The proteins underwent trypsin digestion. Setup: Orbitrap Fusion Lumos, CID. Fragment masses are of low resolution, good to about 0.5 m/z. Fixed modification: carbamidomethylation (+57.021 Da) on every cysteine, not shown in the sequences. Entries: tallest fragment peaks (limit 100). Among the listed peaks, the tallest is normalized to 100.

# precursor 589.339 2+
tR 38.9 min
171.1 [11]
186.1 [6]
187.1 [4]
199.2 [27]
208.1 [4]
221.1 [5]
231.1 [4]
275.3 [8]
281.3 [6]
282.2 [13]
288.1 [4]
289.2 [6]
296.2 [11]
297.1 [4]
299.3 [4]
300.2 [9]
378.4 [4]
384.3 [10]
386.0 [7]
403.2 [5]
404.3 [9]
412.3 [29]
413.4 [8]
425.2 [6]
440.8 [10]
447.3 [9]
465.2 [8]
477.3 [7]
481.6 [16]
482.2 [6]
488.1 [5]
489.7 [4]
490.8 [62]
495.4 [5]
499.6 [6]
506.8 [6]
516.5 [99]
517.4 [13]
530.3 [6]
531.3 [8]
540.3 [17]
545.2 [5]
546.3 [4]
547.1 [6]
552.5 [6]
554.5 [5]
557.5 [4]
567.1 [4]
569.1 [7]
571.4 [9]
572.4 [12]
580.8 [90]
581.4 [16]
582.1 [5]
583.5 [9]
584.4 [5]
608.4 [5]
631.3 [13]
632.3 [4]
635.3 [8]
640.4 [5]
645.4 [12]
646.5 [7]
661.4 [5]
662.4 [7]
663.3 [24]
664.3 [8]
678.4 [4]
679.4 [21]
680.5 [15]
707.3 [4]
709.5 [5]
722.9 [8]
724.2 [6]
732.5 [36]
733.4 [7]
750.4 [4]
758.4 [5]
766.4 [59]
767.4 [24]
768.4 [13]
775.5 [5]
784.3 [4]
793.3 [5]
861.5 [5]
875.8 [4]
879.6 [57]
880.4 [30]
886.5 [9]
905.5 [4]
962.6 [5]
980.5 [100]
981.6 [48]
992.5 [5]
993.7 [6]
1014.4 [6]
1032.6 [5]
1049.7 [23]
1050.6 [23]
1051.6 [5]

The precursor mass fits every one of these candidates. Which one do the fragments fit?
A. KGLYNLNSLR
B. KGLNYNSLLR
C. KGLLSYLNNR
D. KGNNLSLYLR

C - KGLLSYLNNR.

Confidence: 99%
Ion assignments:
- 516.5: y4
- 580.8: prec-H2O++
- 766.4: y6
- 879.6: y7
- 880.4: y7 isotope
- 412.3: b4
- 767.4: y6 isotope
- 1049.7: y9
- 679.4: y5
- 517.4: y4 isotope
- 282.2: b3-NH3
- 645.4: b6-NH3
- 413.4: b4 isotope
- 646.5: b6-NH3 isotope
- 289.2: y2
- 186.1: b2
- 281.3: b3-H2O
- 403.2: y3
- 992.5: y8
- 775.5: b7
- 1032.6: y9-NH3
- 299.3: b3